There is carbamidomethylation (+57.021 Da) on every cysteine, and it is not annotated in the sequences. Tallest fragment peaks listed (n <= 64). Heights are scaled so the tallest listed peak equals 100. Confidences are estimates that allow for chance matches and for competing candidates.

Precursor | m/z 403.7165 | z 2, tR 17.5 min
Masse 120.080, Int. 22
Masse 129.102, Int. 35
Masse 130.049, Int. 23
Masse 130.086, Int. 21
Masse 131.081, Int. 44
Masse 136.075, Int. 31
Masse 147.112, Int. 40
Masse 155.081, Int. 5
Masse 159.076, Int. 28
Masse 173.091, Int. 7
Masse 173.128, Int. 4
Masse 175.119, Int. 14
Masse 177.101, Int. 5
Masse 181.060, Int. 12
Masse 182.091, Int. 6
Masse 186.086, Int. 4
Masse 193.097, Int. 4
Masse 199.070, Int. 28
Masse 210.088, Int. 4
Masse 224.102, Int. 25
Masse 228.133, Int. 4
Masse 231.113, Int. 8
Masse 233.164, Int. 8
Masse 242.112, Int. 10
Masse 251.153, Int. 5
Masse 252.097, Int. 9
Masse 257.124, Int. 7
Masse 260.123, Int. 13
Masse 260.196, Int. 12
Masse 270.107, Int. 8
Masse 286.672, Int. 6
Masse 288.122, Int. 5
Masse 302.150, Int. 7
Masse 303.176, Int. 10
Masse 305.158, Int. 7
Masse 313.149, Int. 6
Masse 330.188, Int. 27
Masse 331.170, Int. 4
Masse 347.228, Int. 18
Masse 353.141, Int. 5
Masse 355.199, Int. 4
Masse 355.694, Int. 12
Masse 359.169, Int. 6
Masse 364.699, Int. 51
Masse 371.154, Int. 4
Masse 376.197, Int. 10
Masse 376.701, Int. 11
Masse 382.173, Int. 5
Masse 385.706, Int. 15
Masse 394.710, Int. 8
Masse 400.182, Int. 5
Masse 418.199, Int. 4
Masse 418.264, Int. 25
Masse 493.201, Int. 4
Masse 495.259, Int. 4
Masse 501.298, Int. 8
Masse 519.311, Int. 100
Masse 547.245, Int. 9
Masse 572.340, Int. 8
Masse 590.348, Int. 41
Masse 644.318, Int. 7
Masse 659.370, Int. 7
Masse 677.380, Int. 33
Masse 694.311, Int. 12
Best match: (+42.01)-SSATASIK (99%)
Modifications: acetylation on the N-terminus | Calculated mass: 805.4181 Da | Precursor mass error: +0.4 ppm | Share of listed intensity explained: 59% | Bond coverage: 7 of 7 | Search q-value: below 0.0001 | From protein: NADP-dependent oxidoreductase domain-containing protein (C07D8.6, P91020) | Position in protein: 2-9 | Precursor neutral mass: 805.418 Da
Ions assigned: y1-H2O = 129.102 | b1 = 130.049 | y1-NH3 = 130.086 | internal SA-CO = 131.081 | y1 = 147.112 | internal AT-H2O = 155.081 | internal SA = 159.076 | internal AT = 173.091 | b2-H2O = 199.070 | y5-H2O^2+ = 251.153 | a3 = 260.123 | y2 = 260.196 | b3-H2O = 270.107 | y6-H2O^2+ = 286.672 | y7-H2O^2+ = 330.188 | y3 = 347.228 | b4-H2O = 371.154 | precursor-H2O^2+ = 394.710 | y4 = 418.264 | y5-H2O = 501.298 | y5 = 519.311 | y6-H2O = 572.340 | y6 = 590.348 | y7-H2O = 659.370 | y7 = 677.380

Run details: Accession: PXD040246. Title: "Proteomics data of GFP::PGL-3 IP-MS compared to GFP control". The sample derives from Caenorhabditis elegans. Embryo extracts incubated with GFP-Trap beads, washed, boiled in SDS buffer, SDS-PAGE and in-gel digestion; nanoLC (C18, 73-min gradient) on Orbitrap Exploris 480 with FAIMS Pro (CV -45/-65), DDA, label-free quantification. Sample details: material: embryos; treatment: heat stress (26 °C); extract: GFP-Trap immunoprecipitation. Digestion was done with trypsin. Acquisition: HCD on Orbitrap Exploris 480.